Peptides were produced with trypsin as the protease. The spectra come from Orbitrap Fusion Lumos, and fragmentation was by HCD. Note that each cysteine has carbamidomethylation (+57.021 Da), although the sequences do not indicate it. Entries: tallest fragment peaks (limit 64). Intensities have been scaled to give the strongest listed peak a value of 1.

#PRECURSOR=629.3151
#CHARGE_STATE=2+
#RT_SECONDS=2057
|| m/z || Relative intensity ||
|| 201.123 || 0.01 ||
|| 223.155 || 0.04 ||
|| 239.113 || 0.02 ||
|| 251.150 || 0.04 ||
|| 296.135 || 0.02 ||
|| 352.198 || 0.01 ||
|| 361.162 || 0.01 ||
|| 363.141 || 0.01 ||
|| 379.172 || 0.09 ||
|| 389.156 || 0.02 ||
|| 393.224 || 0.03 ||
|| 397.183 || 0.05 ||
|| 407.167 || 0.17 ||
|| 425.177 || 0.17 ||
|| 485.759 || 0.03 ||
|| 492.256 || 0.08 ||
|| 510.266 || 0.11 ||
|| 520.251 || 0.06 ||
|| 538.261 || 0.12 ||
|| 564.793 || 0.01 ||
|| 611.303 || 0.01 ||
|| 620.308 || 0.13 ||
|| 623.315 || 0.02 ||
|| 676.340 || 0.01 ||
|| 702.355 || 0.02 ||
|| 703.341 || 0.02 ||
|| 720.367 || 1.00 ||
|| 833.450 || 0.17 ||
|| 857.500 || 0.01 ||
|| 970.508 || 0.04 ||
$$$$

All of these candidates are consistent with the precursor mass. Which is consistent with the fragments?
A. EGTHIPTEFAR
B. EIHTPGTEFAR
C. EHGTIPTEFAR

Option A, EGTHIPTEFAR. Looking at matched b and y ions, we get 9 for A, 3 for B and 7 for C.

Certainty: 0.99
Peak assignments: 223.155: internal HI-CO, 239.113: internal TH, 251.150: internal HI, 296.135: internal GTH, 352.198: internal THI, 393.224: y3, 397.183: a4, 407.167: b4-H2O, 425.177: b4, 485.759: y8²⁺, 510.266: a5, 520.251: b5-H2O, 538.261: b5, 564.793: y10²⁺, 620.308: parent-H2O²⁺, 623.315: y5, 702.355: y6-H2O, 703.341: y6-NH3, 720.367: y6, 833.450: y7, 970.508: y8